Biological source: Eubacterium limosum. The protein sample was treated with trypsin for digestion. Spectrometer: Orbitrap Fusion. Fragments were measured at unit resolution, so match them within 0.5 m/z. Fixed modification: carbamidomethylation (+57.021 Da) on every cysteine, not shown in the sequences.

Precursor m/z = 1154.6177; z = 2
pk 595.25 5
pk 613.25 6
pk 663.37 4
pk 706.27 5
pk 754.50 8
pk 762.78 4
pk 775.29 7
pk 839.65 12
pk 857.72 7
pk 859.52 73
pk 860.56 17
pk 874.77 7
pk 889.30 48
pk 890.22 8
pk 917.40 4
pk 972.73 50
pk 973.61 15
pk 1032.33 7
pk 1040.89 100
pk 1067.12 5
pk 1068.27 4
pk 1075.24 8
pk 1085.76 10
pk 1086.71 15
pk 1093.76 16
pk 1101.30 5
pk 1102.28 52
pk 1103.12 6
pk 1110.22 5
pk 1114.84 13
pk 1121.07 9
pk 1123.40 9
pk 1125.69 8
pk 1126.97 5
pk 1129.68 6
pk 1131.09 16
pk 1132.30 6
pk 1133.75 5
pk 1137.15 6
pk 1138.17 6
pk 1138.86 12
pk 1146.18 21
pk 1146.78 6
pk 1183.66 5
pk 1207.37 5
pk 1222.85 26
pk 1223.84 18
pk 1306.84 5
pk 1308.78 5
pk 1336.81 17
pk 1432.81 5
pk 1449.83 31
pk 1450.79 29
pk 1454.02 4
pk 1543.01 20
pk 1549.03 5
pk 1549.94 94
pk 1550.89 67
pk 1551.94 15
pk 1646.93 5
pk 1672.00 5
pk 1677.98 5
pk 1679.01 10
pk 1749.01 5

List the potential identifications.
- LDTSDVKPTEHILPVQNVFR, almost certain

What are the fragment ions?
y5 (663.37); y14++ or b8-NH3 (839.65); y7 (859.52); y7 isotope (860.56); y15++ (889.30); y8 (972.73); y8 isotope (973.61); y18++ (1040.89); y9 (1085.76); b10 (1086.71); y10 (1222.85); y10 isotope (1223.84); a12 (1308.78); b12 (1336.81); b13-NH3 (1432.81); b13 (1449.83); b13 isotope (1450.79); y13 (1549.94); y13 isotope (1550.89); y14 (1677.98)